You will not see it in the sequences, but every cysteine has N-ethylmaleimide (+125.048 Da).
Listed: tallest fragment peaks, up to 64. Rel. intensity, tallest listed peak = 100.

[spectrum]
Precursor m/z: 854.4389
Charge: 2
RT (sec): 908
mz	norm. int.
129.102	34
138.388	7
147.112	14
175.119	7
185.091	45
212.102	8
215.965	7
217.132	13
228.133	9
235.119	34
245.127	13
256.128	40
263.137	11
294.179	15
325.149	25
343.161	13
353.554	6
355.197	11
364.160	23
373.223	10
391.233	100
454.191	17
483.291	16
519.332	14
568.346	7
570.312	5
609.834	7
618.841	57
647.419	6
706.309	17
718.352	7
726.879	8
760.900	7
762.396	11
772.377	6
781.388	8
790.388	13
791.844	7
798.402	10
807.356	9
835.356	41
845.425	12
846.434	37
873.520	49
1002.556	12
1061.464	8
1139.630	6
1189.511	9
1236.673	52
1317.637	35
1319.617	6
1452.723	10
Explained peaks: 129.102 y1-H2O | 147.112 y1 | 185.091 b2 | 217.132 internal PF-CO | 228.133 a3 | 235.119 internal PH | 245.127 internal PF | 256.128 b3 | 294.179 y2 | 325.149 b4-H2O | 343.161 b4 | 355.197 internal PEK | 364.160 internal EPH | 373.223 y3-H2O | 391.233 y3 | 454.191 b5-H2O | 483.291 internal PEKK | 519.332 y4 | 570.312 y9²⁺ | 609.834 y10-H2O²⁺ | 618.841 y10²⁺ | 647.419 y5 | 706.309 b7 | 718.352 y12-NH3²⁺ | 726.879 y12²⁺ | 762.396 y13²⁺ | 772.377 b14-H2O²⁺ | 781.388 b14²⁺ | 807.356 a8 | 835.356 b8 | 845.425 p-H2O²⁺ | 873.520 y7 | 1002.556 y8 | 1061.464 b10 | 1139.630 y9 | 1236.673 y10 | 1317.637 b12 | 1452.723 y12
Leading candidate: [+42.0106]-AAASEPHEPEKKPFK (99%)
Elemental formula: C77H118N20O24
Mass error: +0.3 ppm
Intensity explained: 85%
Bonds covered: 12 of 14
Source protein: Cytochrome c oxidase assembly protein COX20, mitochondrial (Cox20, A0ABK0KZQ7)
Location: 2-16
Measured neutral mass: 1706.863 Da
Residues whose order the peaks leave open: A1-A2, P9-E10

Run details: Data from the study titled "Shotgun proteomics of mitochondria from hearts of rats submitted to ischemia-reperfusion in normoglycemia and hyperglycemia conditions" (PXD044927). The sample material stems from Rattus norvegicus. Mitochondria isolated from perfused hearts; proteins briefly run into SDS-PAGE, single band excised, trypsin digested; label-free LC-MS/MS on Q Exactive HF. Sample details: material: cardiac mitochondria; treatment: ex vivo ischemia-reperfusion; medium: hyperglycemic Krebs-Henseleit buffer. Cleaved with trypsin. The experiment used Q Exactive HF as its mass spectrometer.